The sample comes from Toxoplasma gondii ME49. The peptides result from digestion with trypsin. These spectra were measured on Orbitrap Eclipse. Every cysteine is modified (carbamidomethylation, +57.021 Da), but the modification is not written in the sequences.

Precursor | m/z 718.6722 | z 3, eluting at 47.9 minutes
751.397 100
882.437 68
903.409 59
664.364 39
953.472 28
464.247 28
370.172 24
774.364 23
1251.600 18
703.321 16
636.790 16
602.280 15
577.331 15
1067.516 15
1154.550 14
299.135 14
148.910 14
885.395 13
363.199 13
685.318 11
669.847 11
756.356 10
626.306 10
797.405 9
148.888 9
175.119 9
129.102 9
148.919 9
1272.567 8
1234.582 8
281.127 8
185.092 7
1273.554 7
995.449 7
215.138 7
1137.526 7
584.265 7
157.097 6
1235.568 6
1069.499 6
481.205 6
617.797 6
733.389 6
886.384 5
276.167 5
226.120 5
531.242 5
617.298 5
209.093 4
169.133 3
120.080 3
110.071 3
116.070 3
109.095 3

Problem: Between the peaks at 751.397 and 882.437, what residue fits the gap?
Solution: The spacing of 131.040 matches methionine (M), whose residue mass is 131.040.

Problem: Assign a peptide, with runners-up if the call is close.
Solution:
* KTDDAATAEPSNAMSSLTSTR [0.99]

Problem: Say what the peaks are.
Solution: 157.097 -> int PS-CO, 175.119 -> y1, 185.092 -> int PS, 215.138 -> int LT, 276.167 -> y2, 281.127 -> int PSN-H2O, 299.135 -> int PSN, 363.199 -> y3, 370.172 -> int PSNA, 464.247 -> y4, 531.242 -> b5, 577.331 -> y5, 584.265 -> b6-H2O, 602.280 -> b6, 617.298 -> y12-H2O++, 617.797 -> y12-NH3++, 626.306 -> y12++, 636.790 -> b13++, 664.364 -> y6, 685.318 -> b7-H2O, 703.321 -> b7, 733.389 -> y7-H2O, 751.397 -> y7, 756.356 -> b8-H2O, 774.364 -> b8, 882.437 -> y8, 885.395 -> b9-H2O, 886.384 -> b9-NH3, 903.409 -> b9, 953.472 -> y9, 1067.516 -> y10, 1137.526 -> y11-NH3, 1154.550 -> y11, 1234.582 -> y12-NH3, 1251.600 -> y12, 1272.567 -> b13

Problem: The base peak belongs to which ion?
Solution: The identity of the m/z 751.397 peak is y7: the last 7 residues (SSLTSTR), charge 1+.

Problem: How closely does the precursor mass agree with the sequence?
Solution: The calculated m/z is 718.6708, so the error is +1.9 ppm.